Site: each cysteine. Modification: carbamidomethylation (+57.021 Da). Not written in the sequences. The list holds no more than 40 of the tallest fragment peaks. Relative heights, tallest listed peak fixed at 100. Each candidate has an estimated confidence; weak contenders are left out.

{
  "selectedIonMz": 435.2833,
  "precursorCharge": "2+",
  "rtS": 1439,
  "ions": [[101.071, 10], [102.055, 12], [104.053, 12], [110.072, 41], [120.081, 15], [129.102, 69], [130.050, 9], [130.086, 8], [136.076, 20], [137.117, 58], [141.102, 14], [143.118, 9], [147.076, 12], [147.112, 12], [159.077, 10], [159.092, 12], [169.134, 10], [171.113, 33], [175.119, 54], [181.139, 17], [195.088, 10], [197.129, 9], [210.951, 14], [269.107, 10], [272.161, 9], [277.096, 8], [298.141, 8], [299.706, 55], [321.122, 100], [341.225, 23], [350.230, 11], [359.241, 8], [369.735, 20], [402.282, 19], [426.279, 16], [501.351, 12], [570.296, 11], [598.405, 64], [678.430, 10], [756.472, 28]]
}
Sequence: IGTPVKVR (confidence 99%)
Elemental formula: C39H72N12O10
Theoretical neutral mass: 868.5494 Da
Explained intensity: 43%
Bonds covered: 6 of 7
Source protein: Heat shock protein 105 kDa (HSPH1, Q92598)
Residues: 698-705
Fragment annotation:
| m/z | ion |
|---|---|
| 143.118 | a2+ |
| 159.077 | int. GT |
| 169.134 | int. PV-CO |
| 171.113 | b2+ |
| 175.119 | y1+ |
| 197.129 | int. PV |
| 272.161 | b3+ |
| 299.706 | y5++ |
| 341.225 | y6-H2O++ |
| 350.230 | y6++ |
| 369.735 | y7-H2O++ |
| 402.282 | y3+ |
| 426.279 | p-H2O++ |
| 501.351 | y4+ |
| 598.405 | y5+ |
| 756.472 | y7+ |

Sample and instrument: Taxon: Homo sapiens. Conditions of this sample: strain: MCF-7; material: cell lysate; method: SILAC, Q Exactive; silac pair: MCF-7 vs MCF-7 control. Enzymatic digestion was performed using trypsin. Fragmentation was carried out by HCD.